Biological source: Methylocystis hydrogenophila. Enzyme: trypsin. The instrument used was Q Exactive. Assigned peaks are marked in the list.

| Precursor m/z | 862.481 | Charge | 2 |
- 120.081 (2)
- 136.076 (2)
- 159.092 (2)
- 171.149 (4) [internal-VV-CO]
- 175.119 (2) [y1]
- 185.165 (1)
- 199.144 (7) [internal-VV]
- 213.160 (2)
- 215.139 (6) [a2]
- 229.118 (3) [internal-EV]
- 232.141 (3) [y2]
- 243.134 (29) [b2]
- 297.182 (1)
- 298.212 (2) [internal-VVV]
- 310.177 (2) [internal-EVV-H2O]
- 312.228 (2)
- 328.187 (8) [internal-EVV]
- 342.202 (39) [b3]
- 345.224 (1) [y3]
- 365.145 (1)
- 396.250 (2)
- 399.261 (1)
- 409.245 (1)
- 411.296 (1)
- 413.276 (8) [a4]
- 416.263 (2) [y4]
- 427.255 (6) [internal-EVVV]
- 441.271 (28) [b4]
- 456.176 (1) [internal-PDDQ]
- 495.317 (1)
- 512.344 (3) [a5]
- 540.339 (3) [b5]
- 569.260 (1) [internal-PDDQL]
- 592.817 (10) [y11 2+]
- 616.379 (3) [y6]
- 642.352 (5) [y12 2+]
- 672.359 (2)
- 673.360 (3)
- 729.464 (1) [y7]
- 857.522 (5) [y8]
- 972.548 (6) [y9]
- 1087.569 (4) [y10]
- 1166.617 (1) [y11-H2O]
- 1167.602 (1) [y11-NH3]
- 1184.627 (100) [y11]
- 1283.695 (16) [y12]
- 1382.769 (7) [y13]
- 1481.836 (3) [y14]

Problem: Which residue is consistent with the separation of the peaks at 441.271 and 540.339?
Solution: The gap equals 99.068 and corresponds to valine (V), which has a residue mass of 99.068.

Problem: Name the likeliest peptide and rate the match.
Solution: IEVVVPDDQLSLAIGR
Confidence in the match: 0.99

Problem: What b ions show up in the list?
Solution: b2, b3, b4 and b5.

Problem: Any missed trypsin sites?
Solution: None were missed.

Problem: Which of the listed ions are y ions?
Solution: y1, y2, y3, y4, y6, y7, y8, y9, y10, y11, y12, y13 and y14.

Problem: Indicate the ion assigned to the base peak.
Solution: At m/z 1184.627 the ion is y11, which denotes the last 11 residues (PDDQLSLAIGR), charge 1+.